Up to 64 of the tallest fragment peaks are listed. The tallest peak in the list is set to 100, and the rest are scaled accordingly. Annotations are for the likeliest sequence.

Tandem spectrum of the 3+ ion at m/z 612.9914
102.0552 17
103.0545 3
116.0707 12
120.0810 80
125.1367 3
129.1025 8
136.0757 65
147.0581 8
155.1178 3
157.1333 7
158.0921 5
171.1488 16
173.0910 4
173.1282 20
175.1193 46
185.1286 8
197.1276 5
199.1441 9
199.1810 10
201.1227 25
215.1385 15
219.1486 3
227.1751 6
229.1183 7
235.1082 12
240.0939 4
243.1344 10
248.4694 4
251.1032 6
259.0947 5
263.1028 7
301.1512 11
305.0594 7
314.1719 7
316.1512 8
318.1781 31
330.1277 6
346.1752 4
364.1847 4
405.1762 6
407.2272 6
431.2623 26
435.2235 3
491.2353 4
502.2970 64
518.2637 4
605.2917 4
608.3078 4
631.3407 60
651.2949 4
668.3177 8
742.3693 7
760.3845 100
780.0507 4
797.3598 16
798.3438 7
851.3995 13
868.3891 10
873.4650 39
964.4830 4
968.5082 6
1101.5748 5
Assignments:
y6	760.3845
immonium Y	136.0757
y4	502.2970
y5	631.3407
y1	175.1193
y7	873.4650
y2	318.1781
y3	431.2623
b2	201.1227
a2	173.1282
immonium E	102.0552
internal LE-CO	215.1385
b8	851.3995
internal YA	235.1082
y2-NH3	301.1512
internal LL-CO	199.1810
internal LE	243.1344
internal SLD	316.1512
internal AI	185.1286
internal LD	229.1183
internal EAI	314.1719
y6-H2O	742.3693
internal AI-CO	157.1333
a4	407.2272
internal LL	227.1751
internal EEA	330.1277
internal SY	251.1032
y1-NH3	158.0921
y9	1101.5748
b3	364.1847
b9	964.4830
b5-H2O	518.2637
internal AT	173.0910
b3-H2O	346.1752
b6-H2O	605.2917
b4	435.2235
Putative peptide: LSYATSLDLLEEAIE[Methyl]R
Confidence: very likely, 90%
Modifications: methylation on E15
Molecular formula: C81H133N19O29
Theoretical neutral mass: 1835.9517 Da
Precursor mass error: +0.4 ppm
Matched intensity: 73%
Cleavages seen: 12 of 15
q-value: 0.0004
From protein: Aspartate aminotransferase (aspB, P53001)
Protein's organism: Bacillus subtilis
Neutral mass: 1835.952 Da
Order not fixed by the main ion series: L1-S2, T5-L7

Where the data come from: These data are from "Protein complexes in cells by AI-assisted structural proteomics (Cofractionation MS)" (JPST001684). This sample is of Bacillus subtilis subsp. subtilis str. 168 origin. The sample: strain: 168. Protein cleavage by trypsin. The mass spectrometer was Q Exactive.